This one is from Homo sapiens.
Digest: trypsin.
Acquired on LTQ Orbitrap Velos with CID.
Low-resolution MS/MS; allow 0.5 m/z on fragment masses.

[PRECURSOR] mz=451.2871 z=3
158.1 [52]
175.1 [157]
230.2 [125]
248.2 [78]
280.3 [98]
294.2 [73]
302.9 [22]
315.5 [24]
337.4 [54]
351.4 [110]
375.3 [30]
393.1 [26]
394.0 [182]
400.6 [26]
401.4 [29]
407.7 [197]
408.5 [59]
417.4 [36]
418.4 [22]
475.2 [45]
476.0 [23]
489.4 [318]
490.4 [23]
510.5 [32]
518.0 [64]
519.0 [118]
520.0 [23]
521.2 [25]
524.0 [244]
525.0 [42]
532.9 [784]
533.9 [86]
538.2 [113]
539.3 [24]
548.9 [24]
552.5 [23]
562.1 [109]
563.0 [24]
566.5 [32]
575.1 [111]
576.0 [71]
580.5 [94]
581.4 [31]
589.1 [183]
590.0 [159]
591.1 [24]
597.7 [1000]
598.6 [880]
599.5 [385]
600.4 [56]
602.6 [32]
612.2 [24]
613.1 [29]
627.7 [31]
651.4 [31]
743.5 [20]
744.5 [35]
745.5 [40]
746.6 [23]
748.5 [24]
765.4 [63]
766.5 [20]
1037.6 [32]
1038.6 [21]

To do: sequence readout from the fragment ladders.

Precursor: m/z 451.2871; charge: 3+; neutral mass: 1350.839 Da.

Stepping through the y ions from the C-terminus, beginning from water plus a proton (19.018):
y1 175.1: +156.1 = R
y3 375.3: +200.2 = a gap that may be A + E, or C + P, or L/I + S, or T + V (this step gives no order)
y4 538.2: +162.9 = Y
y5 651.4: +113.2 = L/I
y6 765.4: +114.0 = N
Difference between MH+ and the last y ion: 586.4 = K(+229.16) with the terminal +229.16

The steps fix [+229.1629]-K[+229.1629]NLY{200.2}R, where a mass stands for residues that they leave open. I and L are not distinguished.

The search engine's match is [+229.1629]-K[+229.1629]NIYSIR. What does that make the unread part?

The gap of 200.2 is SI, calculated 200.116.
The whole peptide comes to 1350.839 Da, against 1350.839 measured.

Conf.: 99%
Interpreted peaks:
532.9 b5^2
489.4 b4^2
524.0 b5-H2O^2
407.7 b3^2
589.1 b6^2
175.1 y1
538.2 y4
351.4 b2^2
580.5 b6-H2O^2
765.4 y6
158.1 y1-NH3
651.4 y5
375.3 y3
539.3 y4 M+1
766.5 y6 M+1